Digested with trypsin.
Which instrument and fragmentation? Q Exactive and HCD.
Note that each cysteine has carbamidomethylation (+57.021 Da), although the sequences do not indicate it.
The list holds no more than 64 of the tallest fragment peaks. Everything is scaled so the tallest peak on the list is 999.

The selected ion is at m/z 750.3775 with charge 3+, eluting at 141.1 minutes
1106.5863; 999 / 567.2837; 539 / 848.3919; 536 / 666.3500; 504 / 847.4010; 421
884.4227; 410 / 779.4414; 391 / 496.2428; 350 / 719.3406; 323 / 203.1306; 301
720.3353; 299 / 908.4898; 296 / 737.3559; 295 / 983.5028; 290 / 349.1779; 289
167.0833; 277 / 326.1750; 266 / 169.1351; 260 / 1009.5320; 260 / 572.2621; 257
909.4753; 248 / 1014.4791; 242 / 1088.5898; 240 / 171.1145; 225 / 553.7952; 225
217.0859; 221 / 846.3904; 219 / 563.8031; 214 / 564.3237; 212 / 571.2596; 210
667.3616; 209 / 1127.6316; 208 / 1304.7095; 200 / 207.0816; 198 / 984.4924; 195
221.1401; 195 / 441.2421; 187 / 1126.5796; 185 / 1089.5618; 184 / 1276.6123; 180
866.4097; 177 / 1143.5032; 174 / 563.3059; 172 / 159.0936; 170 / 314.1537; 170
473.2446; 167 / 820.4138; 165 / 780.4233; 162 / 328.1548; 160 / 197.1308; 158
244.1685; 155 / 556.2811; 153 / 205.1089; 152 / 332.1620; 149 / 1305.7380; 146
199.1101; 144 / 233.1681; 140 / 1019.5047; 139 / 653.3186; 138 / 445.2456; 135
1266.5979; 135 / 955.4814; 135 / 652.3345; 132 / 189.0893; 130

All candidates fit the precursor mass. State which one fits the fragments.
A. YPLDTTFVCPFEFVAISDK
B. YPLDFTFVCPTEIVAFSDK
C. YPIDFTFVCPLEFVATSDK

The peptide is YPLDFTFVCPTEIVAFSDK (B). The matched b and y ions number 3 for A, 14 for B and 9 for C.

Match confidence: very strong, 99%
Assignments: y3 at 349.1779; y4 at 496.2428; y5 at 567.2837; y6 at 666.3500; y7 at 779.4414; y8 at 908.4898; y9 at 1009.5320; y10 at 1106.5863; y10++ at 553.7952; y11 at 1266.5979; b6 at 737.3559; b7 at 884.4227; b8 at 983.5028; b9 at 1143.5032; y10-H2O at 1088.5898; y10-NH3 at 1089.5618; b6-H2O at 719.3406; b7-H2O at 866.4097; internal PLD at 326.1750; internal PTE at 328.1548; internal PTEI at 441.2421; internal PLDF at 473.2446